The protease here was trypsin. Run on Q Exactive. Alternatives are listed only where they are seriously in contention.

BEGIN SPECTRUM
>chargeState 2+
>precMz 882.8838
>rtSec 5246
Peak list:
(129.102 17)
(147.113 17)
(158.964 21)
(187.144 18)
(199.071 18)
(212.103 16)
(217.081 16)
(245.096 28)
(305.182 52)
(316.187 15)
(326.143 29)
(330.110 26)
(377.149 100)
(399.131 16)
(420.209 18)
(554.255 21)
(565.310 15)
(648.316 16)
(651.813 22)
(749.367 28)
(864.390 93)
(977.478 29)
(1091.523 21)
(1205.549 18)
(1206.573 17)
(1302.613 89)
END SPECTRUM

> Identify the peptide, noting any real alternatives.
ESMDPNNLDTDLDSAK
Confidence in the match: near certain, 99%

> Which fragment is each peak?
864.390 y8
1302.613 y12
305.182 y3
977.478 y9
326.143 int. PNN
749.367 y7
330.110 b3-H2O
651.813 y12^2
1091.523 y10
554.255 int. PNNLD
420.209 y4
199.071 b2-H2O
1205.549 y11
129.102 y1-H2O
147.113 y1
212.103 int. PN
648.316 y6
217.081 b2

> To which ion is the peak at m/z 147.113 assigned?
The peak at m/z 147.113 is y1: the last residue (K), charge 1+.

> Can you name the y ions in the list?
y1, y3, y4, y6, y7, y8, y9, y10, y11 and y12.